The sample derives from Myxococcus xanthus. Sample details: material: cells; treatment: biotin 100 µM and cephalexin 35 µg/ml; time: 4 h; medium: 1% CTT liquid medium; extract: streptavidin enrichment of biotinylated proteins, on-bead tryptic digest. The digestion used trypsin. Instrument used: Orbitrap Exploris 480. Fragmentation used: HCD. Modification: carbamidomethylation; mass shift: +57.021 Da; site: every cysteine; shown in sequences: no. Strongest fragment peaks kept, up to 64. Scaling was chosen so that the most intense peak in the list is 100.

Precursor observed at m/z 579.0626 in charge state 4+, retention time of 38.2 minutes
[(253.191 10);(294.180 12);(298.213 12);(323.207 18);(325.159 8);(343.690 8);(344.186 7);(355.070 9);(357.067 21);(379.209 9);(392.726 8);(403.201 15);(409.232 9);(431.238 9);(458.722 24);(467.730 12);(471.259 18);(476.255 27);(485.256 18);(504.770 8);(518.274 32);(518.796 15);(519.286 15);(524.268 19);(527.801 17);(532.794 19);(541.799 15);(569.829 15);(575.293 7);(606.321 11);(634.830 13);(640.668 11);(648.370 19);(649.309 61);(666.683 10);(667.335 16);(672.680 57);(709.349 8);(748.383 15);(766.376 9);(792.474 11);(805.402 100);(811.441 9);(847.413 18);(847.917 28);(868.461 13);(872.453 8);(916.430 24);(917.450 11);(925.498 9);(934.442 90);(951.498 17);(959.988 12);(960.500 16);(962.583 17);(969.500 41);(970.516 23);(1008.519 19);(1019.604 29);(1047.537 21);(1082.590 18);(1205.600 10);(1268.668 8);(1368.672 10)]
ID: IALPPKPEVYGTIEGVMSHFK
P(correct): 99%
Competing matches: nothing close
Mass error: -1.1 ppm
Cleavages seen: 13 of 20
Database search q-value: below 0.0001
Source protein: NADH-quinone oxidoreductase subunit D (nuoD, Q1D8S7)
Observed mass: 2312.221 Da
Annotated peaks: y7 = 805.402, y8 = 934.442, y5 = 649.309, y18^3+ = 672.680, y4 = 518.274, y15^2+ 13C = 847.917, y8-H2O = 916.430, y8-H2O^2+ = 458.722, y9 = 1047.537, int PPKPEV = 648.370, y9^2+ = 524.268, y18^2+ = 1008.519, y15^2+ = 847.413, int PPK = 323.207, y6 = 748.383, y7^2+ = 403.201, b3 = 298.213, y17^2+ = 959.988, y2 = 294.180, y8^2+ = 467.730, y11 = 1205.600, y12 = 1368.672, y3 = 431.238, y5^2+ = 325.159